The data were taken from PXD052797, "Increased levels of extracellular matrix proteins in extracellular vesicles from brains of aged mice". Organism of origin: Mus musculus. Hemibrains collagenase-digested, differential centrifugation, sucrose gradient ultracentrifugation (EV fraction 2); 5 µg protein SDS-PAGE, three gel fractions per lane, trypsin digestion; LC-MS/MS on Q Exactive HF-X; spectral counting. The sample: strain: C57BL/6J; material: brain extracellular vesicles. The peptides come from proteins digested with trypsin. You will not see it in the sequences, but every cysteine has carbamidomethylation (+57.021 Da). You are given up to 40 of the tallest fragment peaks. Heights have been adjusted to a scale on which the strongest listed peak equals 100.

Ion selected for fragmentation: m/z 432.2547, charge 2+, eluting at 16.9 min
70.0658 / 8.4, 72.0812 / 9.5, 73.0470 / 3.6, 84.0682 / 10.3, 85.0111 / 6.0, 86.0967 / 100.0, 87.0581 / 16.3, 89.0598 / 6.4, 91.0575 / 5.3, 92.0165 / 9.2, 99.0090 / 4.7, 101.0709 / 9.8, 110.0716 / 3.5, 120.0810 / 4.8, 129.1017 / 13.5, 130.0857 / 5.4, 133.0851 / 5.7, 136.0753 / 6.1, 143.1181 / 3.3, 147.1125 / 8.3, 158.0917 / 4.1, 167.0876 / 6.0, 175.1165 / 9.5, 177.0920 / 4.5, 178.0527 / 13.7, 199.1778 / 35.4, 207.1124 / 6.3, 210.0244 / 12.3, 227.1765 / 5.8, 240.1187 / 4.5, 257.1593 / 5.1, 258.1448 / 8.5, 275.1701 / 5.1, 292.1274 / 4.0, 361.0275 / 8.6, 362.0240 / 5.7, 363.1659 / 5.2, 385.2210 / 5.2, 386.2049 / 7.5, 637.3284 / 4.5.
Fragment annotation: 86.0967 -> immonium L/I, 101.0709 -> immonium Q, 129.1017 -> y1-H2O, 130.0857 -> y1-NH3, 136.0753 -> immonium Y, 147.1125 -> y1, 199.1778 -> a2, 227.1765 -> b2, 257.1593 -> y2-H2O, 258.1448 -> y2-NH3, 275.1701 -> y2, 292.1274 -> int. YQ, 363.1659 -> int. AYQ, 385.2210 -> y3-H2O, 386.2049 -> y3-NH3, 637.3284 -> y5
Sequences that fit:
  IIAYQQK [0.90]
PTMs: none
Elemental formula: C40H66N10O11
Share of listed intensity explained: 57%
Bonds covered: 3 of 6
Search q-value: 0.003
Protein match: Ryanodine receptor 2 (Ryr2, E9Q401)
Position in protein: 4482-4488
Taxon: Mus musculus
Neutral mass: 862.495 Da
Stretches of unproven order: A3-Q5